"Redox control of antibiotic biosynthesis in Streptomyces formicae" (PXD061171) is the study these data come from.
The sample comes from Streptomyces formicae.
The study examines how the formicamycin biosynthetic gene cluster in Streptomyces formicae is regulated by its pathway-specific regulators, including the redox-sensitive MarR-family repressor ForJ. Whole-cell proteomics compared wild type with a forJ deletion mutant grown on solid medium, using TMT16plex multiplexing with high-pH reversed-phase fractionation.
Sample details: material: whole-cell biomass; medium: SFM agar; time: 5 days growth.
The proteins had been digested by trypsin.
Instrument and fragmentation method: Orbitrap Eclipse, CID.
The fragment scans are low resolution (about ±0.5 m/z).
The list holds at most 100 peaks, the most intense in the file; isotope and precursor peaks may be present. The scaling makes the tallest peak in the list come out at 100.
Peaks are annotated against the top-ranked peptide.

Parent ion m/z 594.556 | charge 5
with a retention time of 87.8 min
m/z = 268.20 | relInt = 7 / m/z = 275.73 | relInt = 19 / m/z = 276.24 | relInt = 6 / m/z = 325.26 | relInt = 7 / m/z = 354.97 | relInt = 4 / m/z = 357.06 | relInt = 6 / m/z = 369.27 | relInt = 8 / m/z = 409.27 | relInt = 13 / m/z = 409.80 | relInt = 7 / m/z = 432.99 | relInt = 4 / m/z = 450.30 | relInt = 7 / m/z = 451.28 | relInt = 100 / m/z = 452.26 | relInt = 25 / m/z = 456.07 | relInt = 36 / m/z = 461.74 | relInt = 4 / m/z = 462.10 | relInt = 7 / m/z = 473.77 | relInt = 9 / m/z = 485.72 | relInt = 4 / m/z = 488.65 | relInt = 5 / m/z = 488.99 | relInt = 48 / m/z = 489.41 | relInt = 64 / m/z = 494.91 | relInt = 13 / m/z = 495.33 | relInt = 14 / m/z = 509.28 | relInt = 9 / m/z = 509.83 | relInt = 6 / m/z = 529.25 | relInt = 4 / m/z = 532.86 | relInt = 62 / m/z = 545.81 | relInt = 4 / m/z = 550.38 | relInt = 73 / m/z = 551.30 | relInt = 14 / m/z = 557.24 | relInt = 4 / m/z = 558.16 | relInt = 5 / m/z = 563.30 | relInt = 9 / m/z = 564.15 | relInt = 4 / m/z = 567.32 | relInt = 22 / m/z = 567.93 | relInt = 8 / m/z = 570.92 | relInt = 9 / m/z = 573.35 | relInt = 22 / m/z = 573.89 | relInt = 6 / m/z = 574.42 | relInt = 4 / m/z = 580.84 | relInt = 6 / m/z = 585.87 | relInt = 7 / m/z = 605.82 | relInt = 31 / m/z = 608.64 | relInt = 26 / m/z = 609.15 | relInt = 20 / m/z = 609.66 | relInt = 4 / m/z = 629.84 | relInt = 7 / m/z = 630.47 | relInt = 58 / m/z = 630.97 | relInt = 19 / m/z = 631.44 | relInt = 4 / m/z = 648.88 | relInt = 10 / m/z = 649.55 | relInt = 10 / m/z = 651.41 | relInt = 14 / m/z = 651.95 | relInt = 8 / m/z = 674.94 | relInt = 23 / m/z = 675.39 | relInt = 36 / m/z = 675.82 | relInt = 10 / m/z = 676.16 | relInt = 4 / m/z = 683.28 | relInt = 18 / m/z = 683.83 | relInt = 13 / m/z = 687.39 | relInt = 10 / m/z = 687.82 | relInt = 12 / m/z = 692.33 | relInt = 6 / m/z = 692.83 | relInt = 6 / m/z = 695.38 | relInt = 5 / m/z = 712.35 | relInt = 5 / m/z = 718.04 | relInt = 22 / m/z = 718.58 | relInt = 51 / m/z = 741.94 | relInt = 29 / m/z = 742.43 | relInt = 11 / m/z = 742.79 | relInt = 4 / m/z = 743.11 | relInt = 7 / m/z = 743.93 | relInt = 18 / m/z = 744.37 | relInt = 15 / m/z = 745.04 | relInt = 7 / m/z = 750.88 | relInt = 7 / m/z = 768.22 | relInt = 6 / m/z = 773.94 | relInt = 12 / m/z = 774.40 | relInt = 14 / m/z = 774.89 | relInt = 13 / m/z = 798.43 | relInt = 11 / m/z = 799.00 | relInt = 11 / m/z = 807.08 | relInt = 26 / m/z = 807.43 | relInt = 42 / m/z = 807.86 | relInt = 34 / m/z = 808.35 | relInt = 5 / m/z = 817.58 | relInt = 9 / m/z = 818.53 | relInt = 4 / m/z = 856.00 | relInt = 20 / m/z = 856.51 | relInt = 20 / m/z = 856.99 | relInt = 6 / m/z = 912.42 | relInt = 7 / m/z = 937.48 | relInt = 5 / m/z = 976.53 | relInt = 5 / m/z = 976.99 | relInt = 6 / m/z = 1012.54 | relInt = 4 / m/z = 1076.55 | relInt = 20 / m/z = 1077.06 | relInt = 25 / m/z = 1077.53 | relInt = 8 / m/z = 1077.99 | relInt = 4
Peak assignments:
451.28: y1
550.38: y2
275.73: y2^2+
649.55: y3
817.58: y5
509.28: y7^2+
573.35: y8^2+
629.84: y9^2+
687.82: y10^2+
743.93: y11^2+
567.32: b5^2+
648.88: b6^2+
741.94: b8^2+
798.43: b9^2+
856.00: b10^2+
976.53: b12^2+
1077.06: b14^2+
452.26: y1 iso1
551.30: y2 iso1
818.53: y5 iso1
What it could be:
#1 [TMTpro]-K[TMTpro]PEGIYSVIDLQAEPAVVK[TMTpro] (prob. 99%)
Modifications: a TMTpro tag on the N-terminus, a TMTpro tag on K1 and a TMTpro tag on K19; Theoretical neutral mass: 2967.7466 Da; Explained intensity: 29%; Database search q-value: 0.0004; Protein match: Small ribosomal subunit protein bS6 (rpsF, A0ABY3WY54); Protein positions: 55-73; Protein's organism: Streptomyces formicae; Precursor neutral mass: 2967.744 Da; Stretches of unproven order: K1-I5, S7-V8, A13-E14, P15-A16